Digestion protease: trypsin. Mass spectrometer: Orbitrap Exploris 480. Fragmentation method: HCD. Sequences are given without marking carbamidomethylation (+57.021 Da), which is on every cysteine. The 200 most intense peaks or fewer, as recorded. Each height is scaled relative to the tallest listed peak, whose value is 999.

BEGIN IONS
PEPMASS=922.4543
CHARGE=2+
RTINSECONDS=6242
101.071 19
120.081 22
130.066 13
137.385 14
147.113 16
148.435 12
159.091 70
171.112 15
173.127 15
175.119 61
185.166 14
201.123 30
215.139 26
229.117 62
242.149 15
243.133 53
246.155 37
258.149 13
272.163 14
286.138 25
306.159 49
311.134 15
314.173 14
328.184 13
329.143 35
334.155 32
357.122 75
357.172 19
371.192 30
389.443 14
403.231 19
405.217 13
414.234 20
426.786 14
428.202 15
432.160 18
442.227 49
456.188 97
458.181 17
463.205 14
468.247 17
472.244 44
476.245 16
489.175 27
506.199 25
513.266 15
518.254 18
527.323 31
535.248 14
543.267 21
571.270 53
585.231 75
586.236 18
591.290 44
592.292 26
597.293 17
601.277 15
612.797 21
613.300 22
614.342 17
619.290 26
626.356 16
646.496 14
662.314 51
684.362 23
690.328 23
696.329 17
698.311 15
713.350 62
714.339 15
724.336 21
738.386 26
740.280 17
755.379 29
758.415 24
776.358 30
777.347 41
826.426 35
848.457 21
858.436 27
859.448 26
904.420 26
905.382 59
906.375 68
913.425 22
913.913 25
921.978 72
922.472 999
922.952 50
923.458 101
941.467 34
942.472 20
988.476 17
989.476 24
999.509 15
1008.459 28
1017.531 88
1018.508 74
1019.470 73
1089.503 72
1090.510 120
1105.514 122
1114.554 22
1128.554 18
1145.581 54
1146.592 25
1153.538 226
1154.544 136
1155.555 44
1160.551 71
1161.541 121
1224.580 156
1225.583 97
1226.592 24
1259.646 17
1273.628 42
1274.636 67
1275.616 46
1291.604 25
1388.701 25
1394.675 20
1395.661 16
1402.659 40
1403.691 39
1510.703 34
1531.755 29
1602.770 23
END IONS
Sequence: IEAGAELAALENGSDLDR
Confidence in the match: 0.99
Chemical formula: C76H126N22O31; Calculated monoisotopic mass: 1842.8959 Da; Precursor mass error: -1.0 ppm; Explained intensity: 14%; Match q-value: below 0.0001; Measured neutral mass: 1842.894 Da; Order not fixed by the main ion series: I1-E2, G13-S14, L16-D17
Fragment ions: {"175.119": "y1", "403.231": "y3", "518.254": "y4", "662.314": "y6", "776.358": "y7", "905.382": "y8", "1089.503": "y10", "1160.551": "y11", "1273.628": "y12", "1402.659": "y13", "243.133": "b2", "314.173": "b3", "371.192": "b4", "442.227": "b5", "571.270": "b6", "684.362": "b7", "755.379": "b8", "826.426": "b9", "215.139": "a2", "414.234": "a5"}